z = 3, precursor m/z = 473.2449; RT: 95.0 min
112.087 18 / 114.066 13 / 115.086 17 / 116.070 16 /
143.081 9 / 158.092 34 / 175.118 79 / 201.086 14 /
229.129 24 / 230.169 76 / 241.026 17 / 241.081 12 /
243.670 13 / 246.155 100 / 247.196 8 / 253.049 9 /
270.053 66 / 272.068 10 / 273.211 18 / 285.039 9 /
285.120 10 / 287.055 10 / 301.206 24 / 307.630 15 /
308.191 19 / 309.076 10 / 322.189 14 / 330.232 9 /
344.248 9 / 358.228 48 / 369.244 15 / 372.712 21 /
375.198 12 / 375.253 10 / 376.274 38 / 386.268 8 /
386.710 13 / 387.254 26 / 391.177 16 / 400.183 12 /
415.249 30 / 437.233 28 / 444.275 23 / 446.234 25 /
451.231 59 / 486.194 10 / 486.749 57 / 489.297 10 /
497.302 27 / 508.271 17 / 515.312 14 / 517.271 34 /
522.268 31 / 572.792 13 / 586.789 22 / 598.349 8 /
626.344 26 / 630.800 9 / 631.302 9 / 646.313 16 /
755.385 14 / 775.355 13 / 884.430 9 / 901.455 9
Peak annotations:
* 175.12 = y1 +R
* 246.16 = y2 +A
* 375.20 = y3 +E
* 446.23 = y4 +A
* 517.27 = y5 +A
* 646.31 = y6 +E
* 775.36 = y7 +E
* 386.27 = b1 +[+229.1629]-R
* 322.19 = b3++ +QE
* 386.71 = b4++ +E
* 901.46 = b5 +E
* 451.23 = b5++
* 486.75 = b6++ +A
* 522.27 = b7++ +A
* 586.79 = b8++ +E
* 158.09 = y1-NH3
* 229.13 = y2-NH3
* 497.30 = b2-NH3
* 626.34 = b3-NH3
* 755.39 = b4-NH3
* 884.43 = b5-NH3
* 115.09 = int(AA-CO)
* 143.08 = int(AA)
* 201.09 = int(EA)
* 112.09 = imm. R-NH3
* 230.17 = tag ion
Leading candidate: [+229.1629]-RQEEEAAEAR, very high
Mods: a TMT 6/10/11-plex tag on the N-terminus
Formula: C54[13C]4H97N18[15N]O22
Mass error: -2.2 ppm
Matched intensity: 54%
Bond coverage: 8 of 9
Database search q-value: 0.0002
Source protein: Uncharacterized protein (CHLRE_11g482001v5, A0A2K3D8S7)
Observed mass: 1416.713 Da
Residues the ladder does not order: Q2-E3

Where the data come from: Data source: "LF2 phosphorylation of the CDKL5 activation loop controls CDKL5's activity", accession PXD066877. The sample derives from Chlamydomonas reinhardtii. Sample conditions: method: TMT 6-plex, Q Exactive Plus. The sample was digested using trypsin. Peptide fragmentation: HCD.